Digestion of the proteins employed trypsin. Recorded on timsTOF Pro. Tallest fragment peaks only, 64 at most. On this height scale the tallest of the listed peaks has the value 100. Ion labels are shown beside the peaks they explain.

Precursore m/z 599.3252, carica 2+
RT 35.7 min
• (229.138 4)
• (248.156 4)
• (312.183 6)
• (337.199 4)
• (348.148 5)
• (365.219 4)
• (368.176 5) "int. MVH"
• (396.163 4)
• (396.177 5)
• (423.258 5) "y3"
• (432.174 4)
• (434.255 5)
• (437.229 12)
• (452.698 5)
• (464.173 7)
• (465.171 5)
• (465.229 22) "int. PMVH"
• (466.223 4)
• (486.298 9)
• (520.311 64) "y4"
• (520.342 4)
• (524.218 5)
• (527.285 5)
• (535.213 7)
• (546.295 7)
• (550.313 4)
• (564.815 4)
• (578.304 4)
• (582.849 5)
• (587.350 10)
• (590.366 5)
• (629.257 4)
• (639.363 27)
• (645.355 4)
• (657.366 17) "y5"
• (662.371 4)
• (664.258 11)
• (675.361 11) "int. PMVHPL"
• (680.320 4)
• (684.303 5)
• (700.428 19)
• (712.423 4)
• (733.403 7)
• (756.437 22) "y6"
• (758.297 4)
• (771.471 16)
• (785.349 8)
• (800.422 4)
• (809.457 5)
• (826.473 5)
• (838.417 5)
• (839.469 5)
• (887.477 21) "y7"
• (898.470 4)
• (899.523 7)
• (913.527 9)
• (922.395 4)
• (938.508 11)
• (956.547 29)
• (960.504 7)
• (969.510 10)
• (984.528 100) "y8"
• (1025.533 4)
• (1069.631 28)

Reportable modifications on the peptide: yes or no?
None.

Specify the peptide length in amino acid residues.
It has 10 residues.

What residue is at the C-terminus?
K, lysine.

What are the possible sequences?
NVPMVHPLYK
Match confidence: 0.99

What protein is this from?
Arachidonate 15-lipoxygenase B-like (A0A8C9XCA5, Sander lucioperca), residues 378 to 387; it is shared, with other genes numbering 4.

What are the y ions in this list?
y3, y4, y5, y6, y7 and y8.

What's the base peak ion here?
The m/z 984.528 peak is y8, meaning the last 8 residues (PMVHPLYK), charge 1+.